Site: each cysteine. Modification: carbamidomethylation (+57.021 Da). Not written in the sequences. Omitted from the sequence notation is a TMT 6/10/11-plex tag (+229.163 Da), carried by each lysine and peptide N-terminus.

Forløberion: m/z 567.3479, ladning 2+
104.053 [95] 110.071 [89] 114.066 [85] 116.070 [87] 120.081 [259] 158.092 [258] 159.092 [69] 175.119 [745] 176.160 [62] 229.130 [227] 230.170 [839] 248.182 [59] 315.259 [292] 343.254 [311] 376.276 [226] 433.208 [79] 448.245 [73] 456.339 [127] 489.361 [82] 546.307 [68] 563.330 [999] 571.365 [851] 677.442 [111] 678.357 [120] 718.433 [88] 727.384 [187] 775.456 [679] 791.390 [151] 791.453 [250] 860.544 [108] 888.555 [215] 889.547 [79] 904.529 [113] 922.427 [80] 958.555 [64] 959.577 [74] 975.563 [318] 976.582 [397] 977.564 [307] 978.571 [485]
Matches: {"LIDFGLAR": "60%", "ILDFGLAR": "35%", "IIDFGLAR": "5%"}
Neutral mass: 1132.681 Da
Assigned peaks (top candidate):
104.053 [95][none] 110.071 [89][none] 114.066 [85][none] 116.070 [87][none] 120.081 [259][F immonium] 158.092 [258][y(1)-NH3] 159.092 [69][none] 175.119 [745][y(1)] 176.160 [62][none] 229.130 [227][y(2)-NH3] 230.170 [839][intact tag] 248.182 [59][none] 315.259 [292][a(1)] 343.254 [311][b(1)] 376.276 [226][none] 433.208 [79][IDFG internal] 448.245 [73][none] 456.339 [127][b(2)] 489.361 [82][none] 546.307 [68][y(5)-NH3] 563.330 [999][y(5)] 571.365 [851][b(3)] 677.442 [111][none] 678.357 [120][y(6)] 718.433 [88][b(4)] 727.384 [187][none] 775.456 [679][b(5)] 791.390 [151][none] 791.453 [250][none] 860.544 [108][none] 888.555 [215][none] 889.547 [79][none] 904.529 [113][none] 922.427 [80][none] 958.555 [64][none] 959.577 [74][b(7)] 975.563 [318][none] 976.582 [397][none] 977.564 [307][none] 978.571 [485][none]

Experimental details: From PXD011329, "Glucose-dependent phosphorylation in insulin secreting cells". Taxonomy: Rattus norvegicus. Experimental condition: strain: INS-1E; material: cell lysate; medium: Krebs-Ringer bicarbonate HEPES buffer; multiplexed conditions: high glucose 16.7 mM and low glucose 2.5 mM at 5, 30 and 60 min. The proteins underwent trypsin digestion. Mass spectrometer used: LTQ Orbitrap Elite.